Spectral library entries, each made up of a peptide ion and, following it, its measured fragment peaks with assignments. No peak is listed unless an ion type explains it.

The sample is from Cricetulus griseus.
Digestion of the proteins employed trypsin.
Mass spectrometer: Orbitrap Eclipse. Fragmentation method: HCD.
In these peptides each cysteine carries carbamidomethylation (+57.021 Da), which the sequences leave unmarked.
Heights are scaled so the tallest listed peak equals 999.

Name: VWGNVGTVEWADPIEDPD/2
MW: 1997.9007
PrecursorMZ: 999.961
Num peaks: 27
159.09 40 imm. W
183.15 102 int. PI-CO
201.12 37 int. TV
211.14 99 int. PI
213.09 103 y2-H2O
231.10 999 y2
286.15 40 b2
326.17 43 int. DPI
328.11 47 y3-H2O
340.19 82 int. PIE
346.12 271 y3
455.21 322 int. DPIE
457.22 61 b4
528.29 34 a5
556.29 71 b5
570.24 108 y5-H2O
685.30 166 y6
696.34 50 b7-H2O
697.34 64 b7-NH3
714.36 34 b7
795.42 39 b8-H2O
796.40 77 b8-NH3
800.33 37 y7
813.43 51 b8
942.47 51 b9
1199.59 46 b11
1314.61 67 b12
Assignment confidence: secure, 99%

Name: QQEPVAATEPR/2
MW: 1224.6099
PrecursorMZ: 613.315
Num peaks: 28
169.13 146 int. PV-CO
175.12 63 y1
197.13 59 int. PV
227.10 25 int. EP
239.11 140 b2-H2O
240.10 300 b2-NH3
255.15 36 y2-NH3
257.12 119 b2
258.11 19 int. QE
268.17 43 int. PVA
272.17 316 y2
368.16 203 b3-H2O
369.14 108 b3-NH3
386.17 99 b3
401.22 49 y3
420.73 284 y8(2+)
466.19 56 b4-NH3
502.26 99 y4
565.26 68 b5-NH3
573.30 254 y5
604.31 999 prec-H2O(2+)
636.30 41 b6-NH3
644.34 458 y6
743.41 76 y7
840.46 840 y8
936.44 70 b9-H2O
951.49 47 y9-H2O
969.50 314 y9
Assignment confidence: secure, 99%